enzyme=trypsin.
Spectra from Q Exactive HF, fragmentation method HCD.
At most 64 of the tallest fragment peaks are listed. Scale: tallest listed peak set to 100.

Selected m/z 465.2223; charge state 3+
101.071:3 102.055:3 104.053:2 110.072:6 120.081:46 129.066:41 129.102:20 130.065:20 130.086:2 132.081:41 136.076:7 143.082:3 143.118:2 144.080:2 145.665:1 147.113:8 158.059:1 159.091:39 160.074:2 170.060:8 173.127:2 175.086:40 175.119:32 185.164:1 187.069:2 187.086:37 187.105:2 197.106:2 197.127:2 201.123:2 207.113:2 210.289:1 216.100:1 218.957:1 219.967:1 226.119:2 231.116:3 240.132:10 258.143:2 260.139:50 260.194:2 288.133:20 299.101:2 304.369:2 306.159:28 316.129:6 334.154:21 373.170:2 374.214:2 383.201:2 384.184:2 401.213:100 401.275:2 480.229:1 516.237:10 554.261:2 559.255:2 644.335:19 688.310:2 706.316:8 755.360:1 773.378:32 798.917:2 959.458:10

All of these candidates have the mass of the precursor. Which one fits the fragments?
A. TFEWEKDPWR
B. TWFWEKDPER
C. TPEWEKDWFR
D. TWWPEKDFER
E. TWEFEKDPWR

(B)

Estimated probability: 99%
Peaks accounted for: 102.055 [Imm-E], 120.081 [Imm-F], 159.091 [Imm-W], 175.119 [y1], 240.132 [internal-EK-H2O], 258.143 [internal-EK], 260.139 [a2], 288.133 [b2], 306.159 [internal-WF-CO], 316.129 [internal-WE], 334.154 [internal-WF], 373.170 [internal-EKD], 383.201 [y3-H2O], 384.184 [y3-NH3], 401.213 [y3], 480.229 [y7(2+)], 516.237 [y4], 644.335 [y5], 755.360 [y6-H2O], 773.378 [y6], 959.458 [y7]